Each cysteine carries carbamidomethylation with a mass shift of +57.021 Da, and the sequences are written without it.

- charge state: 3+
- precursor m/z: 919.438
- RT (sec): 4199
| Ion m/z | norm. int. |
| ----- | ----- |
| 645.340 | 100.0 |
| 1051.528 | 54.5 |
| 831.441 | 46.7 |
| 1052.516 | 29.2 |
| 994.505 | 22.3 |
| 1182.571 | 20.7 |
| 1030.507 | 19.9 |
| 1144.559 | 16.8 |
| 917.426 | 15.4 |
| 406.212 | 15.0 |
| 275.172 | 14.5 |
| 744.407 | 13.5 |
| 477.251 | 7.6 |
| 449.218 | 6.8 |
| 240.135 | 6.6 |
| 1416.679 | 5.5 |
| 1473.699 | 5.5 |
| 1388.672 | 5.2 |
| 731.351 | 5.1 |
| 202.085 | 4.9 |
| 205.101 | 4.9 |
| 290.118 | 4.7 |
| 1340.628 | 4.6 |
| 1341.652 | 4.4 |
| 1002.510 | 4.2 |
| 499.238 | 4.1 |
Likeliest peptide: YERPNAWLNSGGAGTMGYSVPAAMGAK
Estimated probability: 0.99
Not ruled out: none close
Mods: none
Molecular formula: C120H182N34O37S2
Theoretical neutral mass: 2755.2847 Da
Backbone bonds with an ion: 16 of 26
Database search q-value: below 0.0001
Annotated peaks: 202.085 = int(NS), 240.135 = int(PAA), 275.172 = y3, 290.118 = int(GTM), 406.212 = y4, 449.218 = b3, 477.251 = y5, 499.238 = int(PAAMGA), 645.340 = y7, 731.351 = b6, 744.407 = y8, 831.441 = y9, 917.426 = b7, 994.505 = y10, 1030.507 = b8, 1051.528 = y11, 1144.559 = b9, 1182.571 = y12, 1340.628 = y14, 1388.672 = a13, 1416.679 = b13, 1473.699 = b14

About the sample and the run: Species: Microbacterium sp. Enzyme used for proteolysis: trypsin. The mass spectrometer was Q Exactive HF.